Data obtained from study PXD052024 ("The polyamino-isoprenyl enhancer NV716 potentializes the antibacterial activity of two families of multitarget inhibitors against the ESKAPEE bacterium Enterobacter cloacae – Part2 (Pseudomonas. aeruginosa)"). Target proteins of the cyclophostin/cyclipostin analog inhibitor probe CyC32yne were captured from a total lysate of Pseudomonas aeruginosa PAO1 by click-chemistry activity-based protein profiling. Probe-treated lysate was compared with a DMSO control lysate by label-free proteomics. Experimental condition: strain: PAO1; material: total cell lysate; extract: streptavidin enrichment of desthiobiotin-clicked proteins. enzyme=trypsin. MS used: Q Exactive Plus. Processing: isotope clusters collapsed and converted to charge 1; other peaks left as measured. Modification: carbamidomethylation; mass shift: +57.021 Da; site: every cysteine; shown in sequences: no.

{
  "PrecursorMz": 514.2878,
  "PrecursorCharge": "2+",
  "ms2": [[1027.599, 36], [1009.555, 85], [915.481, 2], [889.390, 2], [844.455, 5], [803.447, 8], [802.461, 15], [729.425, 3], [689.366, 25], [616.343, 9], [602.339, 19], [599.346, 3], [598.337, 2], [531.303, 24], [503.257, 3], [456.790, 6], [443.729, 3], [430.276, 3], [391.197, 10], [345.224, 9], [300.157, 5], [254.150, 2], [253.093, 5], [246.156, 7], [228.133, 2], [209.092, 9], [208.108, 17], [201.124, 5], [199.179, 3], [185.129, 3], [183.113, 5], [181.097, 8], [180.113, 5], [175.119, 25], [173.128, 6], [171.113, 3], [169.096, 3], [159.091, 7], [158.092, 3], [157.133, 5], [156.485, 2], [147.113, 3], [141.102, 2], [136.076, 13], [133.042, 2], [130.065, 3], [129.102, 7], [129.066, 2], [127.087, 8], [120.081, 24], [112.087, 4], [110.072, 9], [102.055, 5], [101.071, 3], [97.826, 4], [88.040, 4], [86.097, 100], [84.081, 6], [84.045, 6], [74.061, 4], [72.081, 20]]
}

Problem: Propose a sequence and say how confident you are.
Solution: QPLSAWVAR
P(correct): 0.99

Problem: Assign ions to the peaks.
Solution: imm V = 72.081 | imm Q-NH3 = 84.045 | imm L/I = 86.097 | a1 = 101.071 | imm R-NH3 = 112.087 | y1-NH3 = 158.092 | imm W = 159.091 | internal-VA = 171.113 | internal-LS-CO = 173.128 | y1 = 175.119 | internal-LS-H2O = 183.113 | internal-LS = 201.124 | b2-H2O = 208.108 | b2-NH3 = 209.092 | y2 = 246.156 | y3 = 345.224 | y4 = 531.303 | y5 = 602.339 | y6 = 689.366 | y7 = 802.461

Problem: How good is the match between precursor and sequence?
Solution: With a calculated m/z of 514.2878, the error comes to 0.0 ppm.

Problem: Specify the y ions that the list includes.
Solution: y1, y2, y3, y4, y5, y6 and y7.